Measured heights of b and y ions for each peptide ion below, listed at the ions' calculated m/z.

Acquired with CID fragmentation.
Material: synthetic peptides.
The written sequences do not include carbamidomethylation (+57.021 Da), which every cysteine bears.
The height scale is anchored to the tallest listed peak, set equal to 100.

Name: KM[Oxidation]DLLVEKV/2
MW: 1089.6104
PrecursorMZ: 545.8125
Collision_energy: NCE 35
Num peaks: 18
246.18 29 y2
276.14 5 b2
358.70 5 b6²⁺
375.22 19 y3
391.16 17 b3
423.23 7 b7²⁺
474.29 24 y4
481.76 5 y8²⁺
487.27 33 b8²⁺
504.25 10 b4
587.38 7 y5
617.33 24 b5
700.46 24 y6
716.40 76 b6
815.49 17 y7
845.44 100 b7
962.52 40 y8
973.54 10 b8

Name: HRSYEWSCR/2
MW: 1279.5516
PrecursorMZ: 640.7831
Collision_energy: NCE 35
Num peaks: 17
294.17 22 b2
335.15 4 y2
381.20 4 b3
422.18 8 y3
430.20 4 b6²⁺
473.71 5 b7²⁺
544.26 14 b4
553.73 7 b8²⁺
572.25 13 y8²⁺
608.26 100 y4
673.31 72 b5
737.30 7 y5
859.38 16 b6
900.37 18 y6
946.42 8 b7
987.40 91 y7
1106.45 9 b8

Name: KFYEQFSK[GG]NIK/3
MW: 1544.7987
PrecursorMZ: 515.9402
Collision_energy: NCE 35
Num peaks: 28
147.11 2 y1
260.20 7 y2
276.17 7 b2
284.64 2 b4²⁺
308.69 5 y4²⁺
348.67 12 b5²⁺
352.21 35 y5²⁺
374.24 23 y3
422.21 11 b6²⁺
425.74 35 y6²⁺
439.23 10 b3
465.72 9 b7²⁺
489.77 11 y7²⁺
554.29 8 y8²⁺
568.28 35 b4
586.79 8 b8²⁺
616.38 48 y4
635.82 28 y9²⁺
643.81 7 b9²⁺
696.34 56 b5
700.35 21 b10²⁺
703.41 100 y5
709.36 85 y10²⁺
843.40 19 b6
850.48 36 y6
930.44 4 b7
978.54 4 y7
1107.58 3 y8

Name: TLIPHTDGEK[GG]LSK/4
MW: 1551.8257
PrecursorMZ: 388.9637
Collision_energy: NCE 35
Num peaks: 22
147.11 2 y1
197.13 1 y4³⁺
215.14 18 b2
234.14 8 y2
281.67 1 b5²⁺
295.19 2 y4²⁺
328.22 4 b3
331.17 2 y8³⁺
347.23 6 y3
376.86 6 y9³⁺
402.88 8 b10³⁺
409.21 21 y10³⁺
425.28 1 b4
446.91 100 y11³⁺
469.58 4 b12³⁺
482.74 2 b9²⁺
484.60 4 y12³⁺
496.26 7 y8²⁺
564.79 5 y9²⁺
589.37 2 y4
603.81 5 b10²⁺
613.31 30 y10²⁺

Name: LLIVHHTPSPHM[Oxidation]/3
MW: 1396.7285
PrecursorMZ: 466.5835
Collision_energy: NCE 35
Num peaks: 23
166.05 2 y1
200.59 2 y3²⁺
227.18 18 b2
292.63 4 y5²⁺
303.11 1 y2
340.26 3 b3
343.15 2 y6²⁺
400.16 4 y3
407.75 11 b7²⁺
411.68 4 y7²⁺
439.33 9 b4
480.21 11 y8²⁺
487.20 1 y4
529.75 18 y9²⁺
576.39 1 b5
584.25 11 y5
586.29 100 y10²⁺
616.85 11 b11²⁺
642.83 13 y11²⁺
685.30 2 y6
713.45 1 b6
814.49 1 b7
822.36 2 y7

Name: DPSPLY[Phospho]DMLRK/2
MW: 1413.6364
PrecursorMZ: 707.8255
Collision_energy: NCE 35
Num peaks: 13
300.12 1 b3
303.21 1 y2
509.74 2 y7²⁺
547.34 2 y4
558.27 29 y8²⁺
601.79 27 y9²⁺
634.77 2 b10²⁺
650.31 100 y10²⁺
662.37 2 y5
868.31 1 b7
905.40 2 y6
1018.48 1 y7
1115.53 4 y8

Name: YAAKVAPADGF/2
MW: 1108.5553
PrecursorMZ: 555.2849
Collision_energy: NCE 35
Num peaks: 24
166.09 2 y1
223.11 6 y2
235.11 9 b2
306.14 3 b3
338.13 5 y3
386.72 1 b8²⁺
409.17 3 y4
434.24 5 b4
438.23 2 y9²⁺
444.23 6 b9²⁺
472.75 14 b10²⁺
473.75 7 y10²⁺
506.22 100 y5
533.31 13 b5
577.26 12 y6
604.35 100 b6
676.33 5 y7
701.40 2 b7
772.44 13 b8
804.43 5 y8
875.46 20 y9
887.46 20 b9
944.48 12 b10
946.50 2 y10

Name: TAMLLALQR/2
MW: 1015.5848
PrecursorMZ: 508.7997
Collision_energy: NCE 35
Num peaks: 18
173.09 11 b2
175.12 10 y1
244.15 2 y4²⁺
303.18 24 y2
304.13 24 b3
357.24 3 y6²⁺
416.26 42 y3
417.22 48 b4
422.76 50 y7²⁺
458.28 5 y8²⁺
487.30 100 y4
530.30 35 b5
600.38 95 y5
601.34 50 b6
713.47 68 y6
714.42 44 b7
842.48 13 b8
844.51 42 y7

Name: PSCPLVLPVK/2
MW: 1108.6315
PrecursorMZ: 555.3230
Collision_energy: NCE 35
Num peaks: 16
185.09 5 b2
246.18 1 y2
343.23 26 y3
345.12 18 b3
383.27 2 y7²⁺
442.18 2 b4
456.32 32 y4
463.28 43 y8²⁺
506.80 1 y9²⁺
654.33 17 b6
668.47 5 y6
765.52 100 y7
767.41 20 b7
925.55 29 y8
963.53 6 b9
1012.59 15 y9

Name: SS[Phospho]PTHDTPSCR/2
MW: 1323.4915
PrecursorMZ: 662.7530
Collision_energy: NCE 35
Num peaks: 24
255.04 5 b2
335.15 7 y2
352.09 3 b3
353.12 5 b6²⁺
403.64 2 b7²⁺
422.18 6 y3
436.69 19 y7²⁺
453.14 2 b4
487.21 5 y8²⁺
495.68 2 b9²⁺
519.23 38 y4
535.74 100 y9²⁺
575.70 11 b10²⁺
590.20 91 b5
619.24 32 y10²⁺
620.28 96 y5
705.22 18 b6
735.31 23 y6
806.27 16 b7
872.37 19 y7
973.42 29 y8
1070.47 7 y9
1150.39 2 b10
1237.47 2 y10